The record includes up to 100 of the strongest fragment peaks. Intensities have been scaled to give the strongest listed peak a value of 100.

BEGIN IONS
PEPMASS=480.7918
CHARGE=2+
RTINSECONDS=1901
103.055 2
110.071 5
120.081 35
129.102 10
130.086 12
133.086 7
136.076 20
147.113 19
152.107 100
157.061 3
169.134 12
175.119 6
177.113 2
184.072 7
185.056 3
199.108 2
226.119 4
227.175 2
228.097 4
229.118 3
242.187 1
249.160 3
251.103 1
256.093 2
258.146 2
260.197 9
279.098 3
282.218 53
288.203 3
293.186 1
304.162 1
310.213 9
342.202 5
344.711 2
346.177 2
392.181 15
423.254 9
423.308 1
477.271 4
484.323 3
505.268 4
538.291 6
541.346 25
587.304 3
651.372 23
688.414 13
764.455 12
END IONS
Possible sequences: {"K[Crotonyl]LLDYLK": 0.50, "K[Crotonyl]IIDYIK": 0.50}
Leucine and isoleucine cannot be told apart here.
Measured neutral mass: 959.569 Da
What each peak is, assuming the first:
ion	m/z
y1	147.113
y2	260.197
y4	538.291
y5	651.372
y6	764.455
b2	310.213
y1-H2O	129.102
y1-NH3	130.086
y2-H2O	242.187
b2-NH3	293.186
a1	169.134
a2	282.218
internal LLD	342.202
internal LDY	392.181
internal LLDY	505.268
Imm-Y	136.076

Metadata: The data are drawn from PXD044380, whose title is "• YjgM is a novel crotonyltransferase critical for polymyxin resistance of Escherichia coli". Sample source (organism): Escherichia coli. The study asks whether lysine crotonylation occurs in Escherichia coli and how the crotonyltransferase YjgM affects polymyxin resistance through crotonylation of PmrA. Crotonylated peptides were enriched from whole-cell protein digests and analysed by LC-MS/MS. Only one wild-type run is deposited here. Sample details: material: whole-cell protein; genotype: wild type; extract: crotonyl-lysine peptide enrichment. For digestion, trypsin was used. Data were collected with HCD fragmentation on Q Exactive.